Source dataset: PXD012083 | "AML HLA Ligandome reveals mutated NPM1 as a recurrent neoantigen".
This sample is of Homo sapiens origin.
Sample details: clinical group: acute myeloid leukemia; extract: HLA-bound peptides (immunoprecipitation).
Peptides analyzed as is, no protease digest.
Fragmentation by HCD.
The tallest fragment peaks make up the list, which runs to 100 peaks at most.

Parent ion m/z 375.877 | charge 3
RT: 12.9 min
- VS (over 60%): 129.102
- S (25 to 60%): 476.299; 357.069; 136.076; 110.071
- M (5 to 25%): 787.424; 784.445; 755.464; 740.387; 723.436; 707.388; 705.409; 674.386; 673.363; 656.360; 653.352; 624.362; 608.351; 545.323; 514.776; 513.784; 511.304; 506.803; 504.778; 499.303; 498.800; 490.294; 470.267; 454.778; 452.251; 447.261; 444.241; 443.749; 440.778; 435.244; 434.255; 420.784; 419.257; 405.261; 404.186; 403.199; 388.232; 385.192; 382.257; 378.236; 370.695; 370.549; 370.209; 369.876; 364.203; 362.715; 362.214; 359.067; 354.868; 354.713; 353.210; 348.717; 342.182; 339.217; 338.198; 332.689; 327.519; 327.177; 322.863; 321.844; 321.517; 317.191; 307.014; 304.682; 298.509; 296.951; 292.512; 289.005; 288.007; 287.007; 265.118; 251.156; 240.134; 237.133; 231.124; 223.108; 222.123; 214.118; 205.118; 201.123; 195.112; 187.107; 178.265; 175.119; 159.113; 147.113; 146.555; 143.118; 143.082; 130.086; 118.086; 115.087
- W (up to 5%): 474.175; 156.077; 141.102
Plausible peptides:
1. [Gln->pyro-Glu]-QKYPRKHSV | very high, 99%
PTMs: cyclisation to pyroglutamate on the N-terminus | Elemental formula: C51H80N16O13 | Calculated mass: 1124.6091 Da | Explained intensity: 28% | Cleavages seen: 6 of 8 | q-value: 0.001 | Protein's organism: Homo sapiens | Measured neutral mass: 1124.609 Da | Stretches of unproven order: Q1-K2, P4-R5
Annotated peaks:
* 118.086 = y1
* 205.118 = y2
* 342.182 = y3
* 470.267 = y4
* 723.436 = y6
* 362.214 = y6 2+
* 443.749 = y7 2+
* 240.134 = b2
* 403.199 = b3
* 656.360 = b5
* 784.445 = b6
* 504.778 = b8 2+
* 187.107 = y2-H2O
* 608.351 = y5-H2O
* 304.682 = y5-H2O 2+
* 705.409 = y6-H2O
* 353.210 = y6-H2O 2+
* 498.800 = y8-H2O 2+
* 222.123 = b2-H2O
* 223.108 = b2-NH3
* 385.192 = b3-H2O
* 452.251 = b7-H2O 2+
* 369.876 = parent-H2O 3+
* 370.209 = parent-NH3 3+
* 382.257 = int(PRK)
* 545.323 = int(KYPR)
* 110.071 = immonium H
* 136.076 = immonium Y